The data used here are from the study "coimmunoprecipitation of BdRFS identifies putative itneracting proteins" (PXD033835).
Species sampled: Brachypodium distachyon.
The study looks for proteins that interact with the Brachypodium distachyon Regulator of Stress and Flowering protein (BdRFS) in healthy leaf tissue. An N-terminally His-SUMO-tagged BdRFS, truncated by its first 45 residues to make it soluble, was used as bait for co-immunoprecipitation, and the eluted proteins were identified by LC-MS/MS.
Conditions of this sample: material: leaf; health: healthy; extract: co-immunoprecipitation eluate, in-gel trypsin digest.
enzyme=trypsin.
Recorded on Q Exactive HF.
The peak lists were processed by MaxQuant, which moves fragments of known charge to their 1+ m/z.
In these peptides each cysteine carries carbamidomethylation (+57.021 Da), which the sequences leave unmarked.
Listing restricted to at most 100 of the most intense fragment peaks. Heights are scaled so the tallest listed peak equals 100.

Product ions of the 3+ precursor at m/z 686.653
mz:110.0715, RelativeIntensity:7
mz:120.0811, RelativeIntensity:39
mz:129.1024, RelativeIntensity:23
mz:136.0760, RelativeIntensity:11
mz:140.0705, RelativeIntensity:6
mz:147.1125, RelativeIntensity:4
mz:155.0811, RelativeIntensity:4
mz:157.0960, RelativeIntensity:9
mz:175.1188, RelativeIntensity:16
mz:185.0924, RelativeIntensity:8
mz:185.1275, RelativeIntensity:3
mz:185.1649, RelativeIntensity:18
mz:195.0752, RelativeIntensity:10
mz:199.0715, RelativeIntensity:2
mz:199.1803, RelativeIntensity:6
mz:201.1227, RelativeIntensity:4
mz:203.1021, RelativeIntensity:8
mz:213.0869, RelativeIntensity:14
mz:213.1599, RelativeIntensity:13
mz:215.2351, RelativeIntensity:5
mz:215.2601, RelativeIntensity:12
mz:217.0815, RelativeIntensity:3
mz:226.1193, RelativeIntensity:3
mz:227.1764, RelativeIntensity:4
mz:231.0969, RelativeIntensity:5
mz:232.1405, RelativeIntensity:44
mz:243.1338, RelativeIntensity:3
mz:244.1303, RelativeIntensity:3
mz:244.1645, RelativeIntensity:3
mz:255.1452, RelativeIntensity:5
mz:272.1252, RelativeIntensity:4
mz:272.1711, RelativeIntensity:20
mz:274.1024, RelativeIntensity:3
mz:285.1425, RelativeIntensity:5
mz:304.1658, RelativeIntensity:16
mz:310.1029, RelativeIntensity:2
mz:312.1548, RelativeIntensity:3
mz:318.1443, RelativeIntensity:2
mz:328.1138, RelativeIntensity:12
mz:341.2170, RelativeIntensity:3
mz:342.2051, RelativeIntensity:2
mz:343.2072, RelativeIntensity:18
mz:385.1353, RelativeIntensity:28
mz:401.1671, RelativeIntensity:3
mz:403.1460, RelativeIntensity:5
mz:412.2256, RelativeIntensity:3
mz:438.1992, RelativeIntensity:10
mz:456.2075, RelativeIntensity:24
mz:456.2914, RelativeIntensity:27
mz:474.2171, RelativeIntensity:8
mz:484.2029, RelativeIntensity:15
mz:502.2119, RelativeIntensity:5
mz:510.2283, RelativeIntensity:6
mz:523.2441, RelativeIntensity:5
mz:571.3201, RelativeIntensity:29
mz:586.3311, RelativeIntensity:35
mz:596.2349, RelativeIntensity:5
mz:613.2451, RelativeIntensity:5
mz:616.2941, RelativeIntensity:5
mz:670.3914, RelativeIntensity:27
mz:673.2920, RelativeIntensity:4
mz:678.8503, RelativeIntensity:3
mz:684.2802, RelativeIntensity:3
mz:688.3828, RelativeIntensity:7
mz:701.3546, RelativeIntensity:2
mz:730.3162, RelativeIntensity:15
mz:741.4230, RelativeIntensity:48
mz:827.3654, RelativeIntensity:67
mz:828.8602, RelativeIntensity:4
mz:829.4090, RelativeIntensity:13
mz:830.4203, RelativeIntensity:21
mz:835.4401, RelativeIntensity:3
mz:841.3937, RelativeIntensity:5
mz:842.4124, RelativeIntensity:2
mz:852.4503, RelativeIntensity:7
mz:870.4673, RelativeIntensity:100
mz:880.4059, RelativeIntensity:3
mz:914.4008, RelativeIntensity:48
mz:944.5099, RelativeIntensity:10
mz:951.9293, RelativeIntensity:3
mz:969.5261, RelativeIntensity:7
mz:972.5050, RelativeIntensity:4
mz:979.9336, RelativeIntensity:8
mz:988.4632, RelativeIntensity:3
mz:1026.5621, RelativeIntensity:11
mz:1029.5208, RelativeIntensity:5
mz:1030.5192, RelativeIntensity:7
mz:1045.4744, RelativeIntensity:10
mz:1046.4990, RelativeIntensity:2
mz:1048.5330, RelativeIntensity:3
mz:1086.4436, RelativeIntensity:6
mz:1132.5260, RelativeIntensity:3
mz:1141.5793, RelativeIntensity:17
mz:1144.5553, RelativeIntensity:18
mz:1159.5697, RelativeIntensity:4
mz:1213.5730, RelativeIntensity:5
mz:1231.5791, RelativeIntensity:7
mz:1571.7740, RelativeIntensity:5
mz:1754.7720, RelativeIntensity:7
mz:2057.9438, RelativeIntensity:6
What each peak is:
110.0715  imm. H
120.0811  imm. F
129.1024  a2
136.0760  imm. Y
157.0960  b2
175.1188  y1
232.1405  y2
304.1658  b3
318.1443  internal-PGY
510.2283  y4
596.2349  internal-PGYYD
616.2941  b11++
673.2920  y5
688.3828  b6-H2O
730.3162  y6
827.3654  y7
835.4401  b7
914.4008  y8
944.5099  a8
972.5050  b8
979.9336  y17++
1029.5208  b9
1086.4436  y10
1144.5553  b10
1213.5730  b11-H2O
1231.5791  b11
1754.7720  y15
2057.9438  p
Shortlist:
* VGFVFREHGN(+0.98)SPGYYDGR: high
Mods: deamidation on N10 | Formula: C93H128N26O28 | Share of listed intensity explained: 35% | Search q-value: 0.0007 | Protein match: Ribulose bisphosphate carboxylase small subunit, chloroplastic (LOC100845819, I1I3X4) | Location: 94-111 | Stretches of unproven order: V4-E7, Y15-D16